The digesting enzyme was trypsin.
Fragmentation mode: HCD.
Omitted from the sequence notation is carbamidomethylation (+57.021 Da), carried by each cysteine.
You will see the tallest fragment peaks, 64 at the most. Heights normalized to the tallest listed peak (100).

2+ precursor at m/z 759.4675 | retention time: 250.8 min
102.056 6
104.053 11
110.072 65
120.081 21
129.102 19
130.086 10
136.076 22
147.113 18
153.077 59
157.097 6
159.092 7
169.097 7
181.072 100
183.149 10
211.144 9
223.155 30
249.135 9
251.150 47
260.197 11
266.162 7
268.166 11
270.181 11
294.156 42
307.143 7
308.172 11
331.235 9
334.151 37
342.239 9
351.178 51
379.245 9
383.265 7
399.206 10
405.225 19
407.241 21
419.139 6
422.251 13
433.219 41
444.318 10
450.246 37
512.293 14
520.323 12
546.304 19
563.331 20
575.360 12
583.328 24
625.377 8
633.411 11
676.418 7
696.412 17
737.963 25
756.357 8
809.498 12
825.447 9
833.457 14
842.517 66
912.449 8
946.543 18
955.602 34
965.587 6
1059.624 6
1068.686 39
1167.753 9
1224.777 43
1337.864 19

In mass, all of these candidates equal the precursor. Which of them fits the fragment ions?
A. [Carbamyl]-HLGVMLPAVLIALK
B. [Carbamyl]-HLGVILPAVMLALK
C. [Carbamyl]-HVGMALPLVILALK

B, that is, [Carbamyl]-HLGVILPAVMLALK.

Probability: 99%
Peak assignments: 104.053 -> Imm-M, 110.072 -> Imm-H, 129.102 -> y1-H2O, 130.086 -> y1-NH3, 147.113 -> y1, 153.077 -> a1, 157.097 -> int. GV, 169.097 -> int. PA, 181.072 -> b1, 183.149 -> int. LP-CO, 211.144 -> int. LP, 260.197 -> y2, 266.162 -> a2, 268.166 -> int. PAV, 270.181 -> int. LGV, 294.156 -> b2, 331.235 -> y3, 351.178 -> b3, 383.265 -> int. LGVI, 399.206 -> int. PAVM, 422.251 -> a4, 444.318 -> y4, 450.246 -> b4, 512.293 -> int. PAVML, 563.331 -> b5, 575.360 -> y5, 583.328 -> int. PAVMLA, 676.418 -> b6, 842.517 -> y8, 955.602 -> y9, 1068.686 -> y10, 1167.753 -> y11, 1224.777 -> y12, 1337.864 -> y13